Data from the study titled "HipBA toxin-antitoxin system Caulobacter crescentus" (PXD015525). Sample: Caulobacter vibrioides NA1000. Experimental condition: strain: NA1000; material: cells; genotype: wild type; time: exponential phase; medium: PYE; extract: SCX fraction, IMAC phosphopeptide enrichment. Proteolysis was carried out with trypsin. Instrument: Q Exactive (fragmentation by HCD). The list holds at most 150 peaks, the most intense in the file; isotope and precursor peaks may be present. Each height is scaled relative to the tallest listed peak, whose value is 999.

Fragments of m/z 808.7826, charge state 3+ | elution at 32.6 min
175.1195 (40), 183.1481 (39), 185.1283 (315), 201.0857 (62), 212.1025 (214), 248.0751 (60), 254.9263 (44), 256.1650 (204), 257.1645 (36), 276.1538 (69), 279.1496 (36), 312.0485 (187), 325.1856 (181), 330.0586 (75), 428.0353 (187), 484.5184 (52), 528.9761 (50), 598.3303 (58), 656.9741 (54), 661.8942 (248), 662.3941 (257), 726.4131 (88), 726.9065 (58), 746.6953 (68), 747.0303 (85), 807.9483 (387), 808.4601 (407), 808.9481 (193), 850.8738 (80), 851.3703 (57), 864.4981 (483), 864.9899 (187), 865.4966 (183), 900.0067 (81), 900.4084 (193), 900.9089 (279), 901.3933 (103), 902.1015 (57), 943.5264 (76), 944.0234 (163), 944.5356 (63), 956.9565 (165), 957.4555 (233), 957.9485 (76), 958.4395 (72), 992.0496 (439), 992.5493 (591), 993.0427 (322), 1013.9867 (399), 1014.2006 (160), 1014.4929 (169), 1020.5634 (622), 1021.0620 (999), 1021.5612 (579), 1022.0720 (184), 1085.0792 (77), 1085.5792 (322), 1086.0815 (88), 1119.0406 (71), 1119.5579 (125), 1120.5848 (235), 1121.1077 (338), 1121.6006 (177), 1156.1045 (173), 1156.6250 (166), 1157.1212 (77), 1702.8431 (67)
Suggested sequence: IAAEGPSALYEGPIAQAIVERLR
Confidence: confident
Matched intensity: 49%
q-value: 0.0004
From protein: Glutathione hydrolase proenzyme (CCNA_00565, A0A0H3C5S0)
Precursor neutral mass: 2423.326 Da
Assignments: y1 = 175.1195, y12++ = 661.8942, y13++ = 726.4131, y15++ = 864.4981, y16++ = 900.0067, y17++ = 943.5264, y18++ = 992.0496, y19++ = 1020.5634, y20++ = 1085.0792, y21++ = 1120.5848, y22++ = 1156.1045, b2 = 185.1283, b3 = 256.1650, y12++ M+1 = 662.3941, y17++ M+1 = 944.0234, y18++ M+1 = 992.5493, y18++ M+2 = 993.0427, y19++ M+1 = 1021.0620, y19++ M+2 = 1021.5612, y19++ M+3 = 1022.0720